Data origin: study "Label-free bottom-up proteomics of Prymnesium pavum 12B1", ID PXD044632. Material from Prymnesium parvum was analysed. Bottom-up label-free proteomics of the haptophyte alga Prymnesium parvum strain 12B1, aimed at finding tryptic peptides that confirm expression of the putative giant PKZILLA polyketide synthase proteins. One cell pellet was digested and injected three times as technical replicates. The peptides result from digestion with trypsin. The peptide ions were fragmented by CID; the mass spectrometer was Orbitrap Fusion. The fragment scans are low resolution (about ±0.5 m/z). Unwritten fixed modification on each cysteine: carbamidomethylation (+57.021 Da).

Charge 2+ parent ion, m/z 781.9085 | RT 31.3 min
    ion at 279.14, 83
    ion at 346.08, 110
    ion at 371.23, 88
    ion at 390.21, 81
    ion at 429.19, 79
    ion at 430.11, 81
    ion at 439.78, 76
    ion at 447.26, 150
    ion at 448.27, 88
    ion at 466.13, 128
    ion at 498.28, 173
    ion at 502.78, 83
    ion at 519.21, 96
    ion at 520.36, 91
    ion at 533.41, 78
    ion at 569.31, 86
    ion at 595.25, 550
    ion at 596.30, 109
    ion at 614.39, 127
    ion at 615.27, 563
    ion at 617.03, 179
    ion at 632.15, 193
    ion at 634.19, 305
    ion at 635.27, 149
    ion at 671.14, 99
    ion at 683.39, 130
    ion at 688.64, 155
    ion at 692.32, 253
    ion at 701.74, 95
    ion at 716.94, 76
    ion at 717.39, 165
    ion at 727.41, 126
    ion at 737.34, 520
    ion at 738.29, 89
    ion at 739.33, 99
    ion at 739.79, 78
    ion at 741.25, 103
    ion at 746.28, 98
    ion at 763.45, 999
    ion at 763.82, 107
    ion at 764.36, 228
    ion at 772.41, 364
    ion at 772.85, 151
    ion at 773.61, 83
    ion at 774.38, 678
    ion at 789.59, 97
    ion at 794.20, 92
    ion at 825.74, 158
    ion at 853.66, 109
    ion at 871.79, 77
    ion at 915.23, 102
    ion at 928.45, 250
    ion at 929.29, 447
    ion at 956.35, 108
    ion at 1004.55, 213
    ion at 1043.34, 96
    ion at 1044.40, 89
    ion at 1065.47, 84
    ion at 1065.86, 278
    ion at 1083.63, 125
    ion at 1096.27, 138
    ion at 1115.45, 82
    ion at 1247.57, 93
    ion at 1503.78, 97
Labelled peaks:
- 498.28: y5
- 595.25: y6 +P
- 692.32: y7 +P
- 1004.55: y10 +SKP
- 502.78: y10²⁺
- 430.11: b4
- 774.38: b7 +ESK
- 1065.47: b10 +PPP
- 533.41: b10²⁺
- 737.34: b14²⁺
- 772.85: parent-H2O²⁺
- 596.30: y6+i
Proposed peptide: RVSSESKPPPPPVDA
How sure: 99%
Chemical formula: C68H111N19O23
Calculated monoisotopic mass: 1561.8100 Da
Backbone bonds with an ion: 7 of 14
Observed mass: 1561.802 Da
Residues the ladder does not order: R1-S4, S6-K7, P11-D14